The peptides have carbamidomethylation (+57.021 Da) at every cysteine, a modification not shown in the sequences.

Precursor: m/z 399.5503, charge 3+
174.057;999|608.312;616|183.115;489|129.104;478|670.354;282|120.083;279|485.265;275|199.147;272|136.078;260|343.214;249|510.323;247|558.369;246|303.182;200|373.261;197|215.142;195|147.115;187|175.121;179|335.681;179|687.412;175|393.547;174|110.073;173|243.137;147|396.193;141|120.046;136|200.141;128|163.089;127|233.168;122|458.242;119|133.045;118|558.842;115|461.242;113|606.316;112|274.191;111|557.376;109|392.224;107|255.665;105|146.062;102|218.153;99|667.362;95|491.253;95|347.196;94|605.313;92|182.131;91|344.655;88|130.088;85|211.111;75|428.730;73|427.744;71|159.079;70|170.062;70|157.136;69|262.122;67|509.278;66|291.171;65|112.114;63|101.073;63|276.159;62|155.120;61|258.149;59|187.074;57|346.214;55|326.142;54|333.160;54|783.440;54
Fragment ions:
175.12,y1
274.19,y2
373.26,y3
510.32,y4
255.67,y4(2+)
670.35,y5
335.68,y5(2+)
783.44,y6
392.22,y6(2+)
427.74,y7(2+)
211.11,b2-NH3
326.14,b3-NH3
396.19,b4-H2O
509.28,b5-H2O
101.07,a1
200.14,a2
393.55,precursor-H2O(3+)
110.07,imm(H)
133.05,imm(C(cam))
Candidates:
* QVDAICHVVR [confident]
Precursor mass error: +13.3 ppm; Backbone bonds with an ion: 7 of 9; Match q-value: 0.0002

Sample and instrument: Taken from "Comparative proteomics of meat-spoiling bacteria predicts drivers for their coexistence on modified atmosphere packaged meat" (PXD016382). Sample conditions: material: bacterial cells; medium: meat simulation medium; time: exponential growth phase. Digested with trypsin. Fragmentation: HCD; instrument: Q Exactive HF-X.